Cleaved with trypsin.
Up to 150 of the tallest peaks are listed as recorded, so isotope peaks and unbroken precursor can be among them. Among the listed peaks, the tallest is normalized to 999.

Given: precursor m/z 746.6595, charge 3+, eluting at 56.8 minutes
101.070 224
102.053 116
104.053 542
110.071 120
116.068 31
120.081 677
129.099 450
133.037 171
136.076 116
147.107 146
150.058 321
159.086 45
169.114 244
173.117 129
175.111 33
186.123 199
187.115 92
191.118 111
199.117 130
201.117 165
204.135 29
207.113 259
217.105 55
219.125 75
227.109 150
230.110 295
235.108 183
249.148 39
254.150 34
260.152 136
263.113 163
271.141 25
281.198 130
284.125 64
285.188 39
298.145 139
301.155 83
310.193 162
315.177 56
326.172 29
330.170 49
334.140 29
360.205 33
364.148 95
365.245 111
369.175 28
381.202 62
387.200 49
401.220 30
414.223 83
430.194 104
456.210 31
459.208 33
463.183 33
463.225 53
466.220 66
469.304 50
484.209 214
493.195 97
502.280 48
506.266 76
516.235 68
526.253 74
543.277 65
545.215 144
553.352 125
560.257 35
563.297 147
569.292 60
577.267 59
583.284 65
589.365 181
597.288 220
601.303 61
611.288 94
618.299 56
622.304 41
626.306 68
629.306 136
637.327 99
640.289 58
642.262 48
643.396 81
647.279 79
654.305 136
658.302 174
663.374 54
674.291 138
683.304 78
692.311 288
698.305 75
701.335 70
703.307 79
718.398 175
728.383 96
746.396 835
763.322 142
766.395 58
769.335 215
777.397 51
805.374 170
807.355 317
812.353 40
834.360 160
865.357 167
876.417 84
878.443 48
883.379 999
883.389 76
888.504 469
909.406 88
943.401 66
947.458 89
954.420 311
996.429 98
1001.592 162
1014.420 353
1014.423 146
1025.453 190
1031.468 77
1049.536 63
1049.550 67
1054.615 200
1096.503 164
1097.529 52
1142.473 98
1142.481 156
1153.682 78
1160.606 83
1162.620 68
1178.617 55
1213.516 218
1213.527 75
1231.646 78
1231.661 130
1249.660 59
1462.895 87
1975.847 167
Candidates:
  APEGELGDNMQAAFDEGKDLM	0.98
Mods: none
Chemical formula: C93H144N24O36S2
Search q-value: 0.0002
Observed mass: 2236.957 Da
Stretches of unproven order: A1-E3, G4-E5, D15-G17, K18-D19
Peak assignments: 101.07 is immonium Q | 104.05 is immonium M | 120.08 is immonium F | 150.06 is y1 | 271.14 is int. QAA | 284.13 is int. PEG | 298.15 is b3 | 334.14 is int. AFD | 430.19 is int. DEGK | 456.21 is a5 | 463.18 is int. AFDE | 484.21 is b5 | 506.27 is y4 | 526.25 is int. PEGEL | 569.29 is a6 | 597.29 is b6 | 654.31 is b7 | 769.34 is b8 | 807.36 is y7 | 812.35 is y15-H2O^2 | 865.36 is b9-H2O | 883.38 is b9 | 954.42 is y8 | 1014.42 is b10 | 1025.45 is y9 | 1096.50 is y10 | 1142.48 is b11 | 1213.52 is b12 | 1975.85 is b19